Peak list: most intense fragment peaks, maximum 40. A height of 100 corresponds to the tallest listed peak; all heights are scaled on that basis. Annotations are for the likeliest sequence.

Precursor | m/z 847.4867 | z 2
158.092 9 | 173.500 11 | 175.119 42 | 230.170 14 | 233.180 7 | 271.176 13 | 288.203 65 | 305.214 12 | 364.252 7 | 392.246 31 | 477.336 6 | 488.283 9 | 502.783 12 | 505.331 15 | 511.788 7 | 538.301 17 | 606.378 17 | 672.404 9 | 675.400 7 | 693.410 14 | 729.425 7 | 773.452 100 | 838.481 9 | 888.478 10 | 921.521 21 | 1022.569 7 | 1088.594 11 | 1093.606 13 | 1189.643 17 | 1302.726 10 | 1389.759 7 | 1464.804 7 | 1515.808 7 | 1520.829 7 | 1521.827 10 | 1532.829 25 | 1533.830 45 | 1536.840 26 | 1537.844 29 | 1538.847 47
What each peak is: 175.119 -> y_1 +R, 288.203 -> y_2 +L, 488.283 -> y_4 +AE, 672.404 -> y_6 +AL, 773.452 -> y_7 +T, 888.478 -> y_8 +D, 1088.594 -> y_10 +SL, 1189.643 -> y_11 +T, 1302.726 -> y_12 +L, 392.246 -> b_1 +[TMTpro]-S, 505.331 -> b_2 +L, 606.378 -> b_3 +T, 693.410 -> b_4 +S, 921.521 -> b_6 +LD, 1022.569 -> b_7 +T, 1093.606 -> b_8 +A, 158.092 -> y_1-NH3, 271.176 -> y_2-NH3, 675.400 -> b_4-H2O, 364.252 -> a_1, 477.336 -> a_2, 838.481 -> p-H2O(2+), 305.214 -> tag ion
Ranked matches:
1. [TMTpro]-SLTSLDTALAELR, almost certain
Mods: a TMTpro tag on the N-terminus | Formula: C67[13C]7H129N17[15N]2O25 | Monoisotopic mass: 1692.9583 Da | Precursor mass error: +0.3 ppm | Backbone bonds with an ion: 11 of 12 | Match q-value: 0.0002 | Organism: Rattus norvegicus | Residues the ladder does not order: A10-E11

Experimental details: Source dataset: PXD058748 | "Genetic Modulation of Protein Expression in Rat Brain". The sample was taken from Rattus norvegicus. Proteolysis: trypsin. Fragmentation: HCD; instrument: Orbitrap Fusion.